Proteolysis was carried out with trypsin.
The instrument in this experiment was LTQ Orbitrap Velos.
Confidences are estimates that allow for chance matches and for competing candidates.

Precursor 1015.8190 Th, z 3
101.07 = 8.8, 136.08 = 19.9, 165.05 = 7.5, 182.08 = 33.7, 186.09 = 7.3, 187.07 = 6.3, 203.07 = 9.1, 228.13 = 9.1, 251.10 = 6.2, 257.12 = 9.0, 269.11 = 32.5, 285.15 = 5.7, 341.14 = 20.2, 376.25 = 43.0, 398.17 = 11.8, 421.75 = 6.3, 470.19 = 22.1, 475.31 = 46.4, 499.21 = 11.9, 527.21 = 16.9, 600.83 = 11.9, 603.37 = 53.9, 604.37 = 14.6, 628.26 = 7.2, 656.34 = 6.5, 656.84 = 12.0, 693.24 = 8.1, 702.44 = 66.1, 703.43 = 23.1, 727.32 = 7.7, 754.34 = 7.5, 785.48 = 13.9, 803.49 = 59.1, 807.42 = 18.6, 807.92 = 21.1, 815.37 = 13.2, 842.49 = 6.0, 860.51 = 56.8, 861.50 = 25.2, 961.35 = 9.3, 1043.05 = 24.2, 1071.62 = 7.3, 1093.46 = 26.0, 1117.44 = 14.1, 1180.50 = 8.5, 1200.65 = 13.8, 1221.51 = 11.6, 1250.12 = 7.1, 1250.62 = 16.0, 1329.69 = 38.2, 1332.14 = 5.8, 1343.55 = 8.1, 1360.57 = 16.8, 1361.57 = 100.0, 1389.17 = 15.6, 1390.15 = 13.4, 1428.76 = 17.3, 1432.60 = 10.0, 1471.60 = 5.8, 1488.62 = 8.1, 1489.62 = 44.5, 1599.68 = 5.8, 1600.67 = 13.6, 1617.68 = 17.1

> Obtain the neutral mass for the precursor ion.
Computed: 3044.435 Da. Method: (m/z − 1.00728) × 3.

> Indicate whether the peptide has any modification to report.
Yes, it carries an iTRAQ 8-plex tag on the N-terminus and deamidation on N21.

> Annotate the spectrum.
y1 182.08; y2 269.11; y8 961.35; y9 1117.44; y11 1361.57; y12 1432.60; y13 1489.62; y14 1617.68; y20++ 1093.46; b1 376.25; b2 475.31; b3 603.37; b4 702.44; b5 803.49; b6 860.51; b9 1071.62; b10 1200.65; b11 1329.69; b12 1428.76; b18++ 1043.05; b22++ 1250.12; b24++ 1389.17; y2-H2O 251.10; y11-H2O 1343.55; y13-H2O 1471.60; y14-H2O 1599.68; y14-NH3 1600.67; b5-H2O 785.48; b6-H2O 842.49; internal QG 186.09; internal GE 187.07; internal SN(deam) 203.07; internal VQ 228.13; internal QGA 257.12; internal VQG 285.15; internal PGGE 341.14; internal PGGEE 470.19; internal PSN(deam)DYD 693.24; immonium Q 101.07; immonium Y 136.08; b22++ iso1 1250.62

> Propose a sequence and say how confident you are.
(itraq8)-AVQVTGPGGEEVQGAPFRPSN(deam)DYDSY, 0.95

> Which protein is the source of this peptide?
CSD domain-containing protein (PTTT1_LOCUS41970, A0A8J9X8C8), residues 66 to 91.

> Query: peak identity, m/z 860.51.
You are looking at b6 at m/z 860.51, which corresponds to the first 6 residues (AVQVTG), charge 1+.